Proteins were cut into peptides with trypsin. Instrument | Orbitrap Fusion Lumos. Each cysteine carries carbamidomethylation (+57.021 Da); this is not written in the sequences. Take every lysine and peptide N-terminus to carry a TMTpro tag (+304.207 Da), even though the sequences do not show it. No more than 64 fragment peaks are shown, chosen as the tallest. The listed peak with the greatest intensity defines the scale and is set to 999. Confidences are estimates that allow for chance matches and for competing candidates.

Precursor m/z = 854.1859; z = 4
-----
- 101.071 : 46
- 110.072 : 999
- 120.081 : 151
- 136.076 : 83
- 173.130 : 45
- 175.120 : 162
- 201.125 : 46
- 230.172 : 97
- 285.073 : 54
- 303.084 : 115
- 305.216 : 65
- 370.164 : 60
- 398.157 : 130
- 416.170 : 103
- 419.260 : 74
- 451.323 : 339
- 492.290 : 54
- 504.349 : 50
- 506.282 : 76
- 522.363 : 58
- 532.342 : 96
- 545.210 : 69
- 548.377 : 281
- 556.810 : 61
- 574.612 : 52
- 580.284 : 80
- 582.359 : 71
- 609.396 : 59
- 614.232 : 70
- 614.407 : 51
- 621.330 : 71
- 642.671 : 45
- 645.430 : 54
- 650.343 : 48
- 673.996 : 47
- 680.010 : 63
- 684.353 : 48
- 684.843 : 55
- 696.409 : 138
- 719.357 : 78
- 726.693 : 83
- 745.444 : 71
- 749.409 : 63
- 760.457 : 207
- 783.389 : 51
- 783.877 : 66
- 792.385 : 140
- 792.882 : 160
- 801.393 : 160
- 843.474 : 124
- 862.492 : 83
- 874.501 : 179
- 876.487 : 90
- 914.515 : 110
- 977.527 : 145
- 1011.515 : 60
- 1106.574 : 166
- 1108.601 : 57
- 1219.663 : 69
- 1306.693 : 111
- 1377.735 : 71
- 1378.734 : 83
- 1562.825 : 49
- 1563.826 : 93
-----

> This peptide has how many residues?
It contains 28 residues.

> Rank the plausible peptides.
NLLDNHTEGSSEHLGQASIETMMLNLVR (0.99)

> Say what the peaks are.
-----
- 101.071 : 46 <immonium Q>
- 110.072 : 999 <immonium H>
- 120.081 : 151 <n/a>
- 136.076 : 83 <n/a>
- 173.130 : 45 <internal SI-CO>
- 175.120 : 162 <y1+>
- 201.125 : 46 <internal SI>
- 230.172 : 97 <n/a>
- 285.073 : 54 <n/a>
- 303.084 : 115 <n/a>
- 305.216 : 65 <tag ion>
- 370.164 : 60 <n/a>
- 398.157 : 130 <n/a>
- 416.170 : 103 <n/a>
- 419.260 : 74 <b1+>
- 451.323 : 339 <n/a>
- 492.290 : 54 <n/a>
- 504.349 : 50 <a2+>
- 506.282 : 76 <b6++>
- 522.363 : 58 <n/a>
- 532.342 : 96 <b2+>
- 545.210 : 69 <n/a>
- 548.377 : 281 <n/a>
- 556.810 : 61 <b7++>
- 574.612 : 52 <n/a>
- 580.284 : 80 <b13+++>
- 582.359 : 71 <n/a>
- 609.396 : 59 <n/a>
- 614.232 : 70 <n/a>
- 614.407 : 51 <y5+>
- 621.330 : 71 <b8++>
- 642.671 : 45 <n/a>
- 645.430 : 54 <b3+>
- 650.343 : 48 <n/a>
- 673.996 : 47 <n/a>
- 680.010 : 63 <n/a>
- 684.353 : 48 <b10-H2O++>
- 684.843 : 55 <b10-NH3++>
- 696.409 : 138 <n/a>
- 719.357 : 78 <n/a>
- 726.693 : 83 <n/a>
- 745.444 : 71 <y6+>
- 749.409 : 63 <n/a>
- 760.457 : 207 <b4+>
- 783.389 : 51 <n/a>
- 783.877 : 66 <n/a>
- 792.385 : 140 <b12-H2O++>
- 792.882 : 160 <b12-NH3++>
- 801.393 : 160 <b12++>
- 843.474 : 124 <n/a>
- 862.492 : 83 <n/a>
- 874.501 : 179 <b5+>
- 876.487 : 90 <y7+>
- 914.515 : 110 <n/a>
- 977.527 : 145 <y8+>
- 1011.515 : 60 <n/a>
- 1106.574 : 166 <y9+>
- 1108.601 : 57 <n/a>
- 1219.663 : 69 <y10+>
- 1306.693 : 111 <y11+>
- 1377.735 : 71 <y12+>
- 1378.734 : 83 <y12+ isotope>
- 1562.825 : 49 <y14+>
- 1563.826 : 93 <n/a>
-----

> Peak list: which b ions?
b1, b2, b3, b4, b5, b6, b7, b8, b12 and b13.

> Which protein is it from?
Neurofibromin (Nf1, Q04690), residues 972 to 999.